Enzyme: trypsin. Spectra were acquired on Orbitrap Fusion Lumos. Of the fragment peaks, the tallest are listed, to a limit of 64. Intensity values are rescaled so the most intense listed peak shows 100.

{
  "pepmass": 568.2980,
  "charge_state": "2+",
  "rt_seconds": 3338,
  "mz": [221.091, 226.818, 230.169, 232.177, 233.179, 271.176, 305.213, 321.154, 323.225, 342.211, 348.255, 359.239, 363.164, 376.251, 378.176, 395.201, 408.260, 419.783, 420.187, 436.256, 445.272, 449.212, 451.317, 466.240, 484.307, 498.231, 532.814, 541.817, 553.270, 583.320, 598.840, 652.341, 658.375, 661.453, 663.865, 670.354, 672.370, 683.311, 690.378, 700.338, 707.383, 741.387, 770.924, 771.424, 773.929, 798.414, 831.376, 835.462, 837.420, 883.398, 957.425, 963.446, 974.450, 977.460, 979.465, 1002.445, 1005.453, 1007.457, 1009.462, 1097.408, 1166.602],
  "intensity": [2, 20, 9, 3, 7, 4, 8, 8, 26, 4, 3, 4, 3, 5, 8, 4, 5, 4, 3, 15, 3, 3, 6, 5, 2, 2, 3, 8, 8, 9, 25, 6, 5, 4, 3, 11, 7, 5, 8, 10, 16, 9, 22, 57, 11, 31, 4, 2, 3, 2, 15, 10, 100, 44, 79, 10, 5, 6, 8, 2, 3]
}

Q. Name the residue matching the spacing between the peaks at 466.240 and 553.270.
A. Gap 87.030: serine (S), residue mass 87.032.

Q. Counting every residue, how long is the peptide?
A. The peptide is 7 residues long.

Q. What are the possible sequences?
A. [+304.2071]-MFSAGYR (0.98)

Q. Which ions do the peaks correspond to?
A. y3 = 395.201; y4 = 466.240; y5 = 553.270; y6 = 700.338; b1 = 436.256; b2 = 583.320; b3 = 670.354; b4 = 741.387; b5 = 798.414; y2-NH3 = 321.154; y3-NH3 = 378.176; y4-NH3 = 449.212; y6-NH3 = 683.311; b3-H2O = 652.341; a1 = 408.260; intact tag = 305.213

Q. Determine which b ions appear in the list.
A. b1, b2, b3, b4 and b5.

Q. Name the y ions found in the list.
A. y3, y4, y5 and y6.

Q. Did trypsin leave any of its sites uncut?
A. None were missed.